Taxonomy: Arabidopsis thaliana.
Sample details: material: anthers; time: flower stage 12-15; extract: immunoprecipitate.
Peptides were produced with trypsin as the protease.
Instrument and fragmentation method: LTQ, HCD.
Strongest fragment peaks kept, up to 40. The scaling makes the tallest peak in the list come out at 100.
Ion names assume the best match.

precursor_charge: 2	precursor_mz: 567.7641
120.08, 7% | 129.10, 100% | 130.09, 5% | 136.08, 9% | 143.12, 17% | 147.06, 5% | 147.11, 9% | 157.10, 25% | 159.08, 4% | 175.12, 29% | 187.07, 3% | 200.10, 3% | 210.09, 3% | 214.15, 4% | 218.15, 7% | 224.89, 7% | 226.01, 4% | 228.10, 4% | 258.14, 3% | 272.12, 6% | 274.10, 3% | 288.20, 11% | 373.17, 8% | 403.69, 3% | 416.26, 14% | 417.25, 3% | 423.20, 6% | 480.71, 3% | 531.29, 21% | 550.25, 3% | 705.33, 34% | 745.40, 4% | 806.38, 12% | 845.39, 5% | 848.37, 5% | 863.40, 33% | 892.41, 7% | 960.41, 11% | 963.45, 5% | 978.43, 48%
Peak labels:
mz,ion
175.12,y1 +R
288.20,y2 +I
416.26,y3 +Q
531.29,y4 +D
705.33,y5 +C(pam)
806.38,y6 +T
403.69,y6^2+
863.40,y7 +G
978.43,y8 +D
157.10,b2 +GV
272.12,b3 +D
960.41,b9
845.39,y7-18
423.20,y7-18^2+
480.71,y8-18^2+
129.10,a2
159.08,int(GT)
274.10,int(DGT)
Ranking:
1. GVDGTC(pam)DQIR: fairly high, 90%
Modified residues: propionamide on C6; Chemical formula: C44H75N15O18S; Monoisotopic mass: 1133.5135 Da; Error: +0.1 ppm; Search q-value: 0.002; Order not fixed by the main ion series: G1-V2